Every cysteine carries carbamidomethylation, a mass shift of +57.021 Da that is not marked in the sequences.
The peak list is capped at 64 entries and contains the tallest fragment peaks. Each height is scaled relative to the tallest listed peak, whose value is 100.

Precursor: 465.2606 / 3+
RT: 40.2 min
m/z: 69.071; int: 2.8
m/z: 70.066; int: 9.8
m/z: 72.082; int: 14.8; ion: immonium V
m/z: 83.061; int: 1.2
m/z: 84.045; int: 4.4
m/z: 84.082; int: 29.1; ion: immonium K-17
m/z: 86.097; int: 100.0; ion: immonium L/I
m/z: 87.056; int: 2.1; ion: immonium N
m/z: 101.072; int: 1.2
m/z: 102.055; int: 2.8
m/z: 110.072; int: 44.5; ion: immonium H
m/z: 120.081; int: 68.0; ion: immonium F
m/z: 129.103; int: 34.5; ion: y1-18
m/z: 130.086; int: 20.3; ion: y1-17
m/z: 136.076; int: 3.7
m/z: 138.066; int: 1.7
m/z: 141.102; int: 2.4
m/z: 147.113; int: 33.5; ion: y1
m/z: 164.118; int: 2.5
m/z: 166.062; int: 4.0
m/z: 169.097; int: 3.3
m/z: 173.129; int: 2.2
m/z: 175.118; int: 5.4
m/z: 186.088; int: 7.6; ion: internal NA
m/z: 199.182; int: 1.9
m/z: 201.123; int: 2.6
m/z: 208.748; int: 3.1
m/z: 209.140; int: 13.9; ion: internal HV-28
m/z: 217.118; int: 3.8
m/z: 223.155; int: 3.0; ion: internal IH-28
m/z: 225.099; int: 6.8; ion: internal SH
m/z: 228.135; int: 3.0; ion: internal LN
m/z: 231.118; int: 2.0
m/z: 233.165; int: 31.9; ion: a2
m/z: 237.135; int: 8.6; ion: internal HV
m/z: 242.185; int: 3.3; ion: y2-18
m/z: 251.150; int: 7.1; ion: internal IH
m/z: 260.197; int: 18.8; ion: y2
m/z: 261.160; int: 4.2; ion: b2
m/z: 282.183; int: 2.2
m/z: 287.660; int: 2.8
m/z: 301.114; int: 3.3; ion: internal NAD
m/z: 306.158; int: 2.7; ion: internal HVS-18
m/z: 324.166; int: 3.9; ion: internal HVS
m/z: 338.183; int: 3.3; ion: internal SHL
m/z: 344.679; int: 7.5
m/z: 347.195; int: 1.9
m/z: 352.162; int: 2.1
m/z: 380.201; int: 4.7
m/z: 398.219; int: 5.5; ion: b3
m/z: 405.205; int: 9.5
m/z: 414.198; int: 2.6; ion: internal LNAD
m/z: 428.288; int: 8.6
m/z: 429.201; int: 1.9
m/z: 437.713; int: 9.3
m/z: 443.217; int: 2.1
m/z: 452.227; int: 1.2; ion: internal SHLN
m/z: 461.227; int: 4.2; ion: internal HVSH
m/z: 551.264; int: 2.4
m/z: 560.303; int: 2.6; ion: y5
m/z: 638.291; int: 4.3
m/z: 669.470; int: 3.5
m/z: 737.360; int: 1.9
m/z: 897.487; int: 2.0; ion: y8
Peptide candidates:
1. FIHVSHLNADIK (firm)
Elemental formula: C64H100N18O17; Share of listed intensity explained: 79%; Bonds covered: 6 of 11; Protein: NADH dehydrogenase [ubiquinone] 1 alpha subcomplex subunit 9, mitochondrial (NDUFA9, A0ABI7ZGA4); Location: 170-181; Organism: Felis catus; Precursor neutral mass: 1392.760 Da; Order not fixed by the main ion series: F1-I2, S5-L7, N8-D10

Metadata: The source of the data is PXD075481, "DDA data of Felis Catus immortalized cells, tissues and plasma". The sample was obtained from Felis catus. Resource study building a PeptideAtlas of the domestic cat proteome from immortalized feline cell lines, several tissues and serum using DDA proteomics. Tissues come from a single healthy cat, acquired as technical replicate runs; the aim is identification coverage, not comparison between groups. Recorded for this sample: material: brain tissue; health: healthy. The peptides come from proteins digested with trypsin. The peptide ions were fragmented by HCD; the mass spectrometer was Q Exactive HF.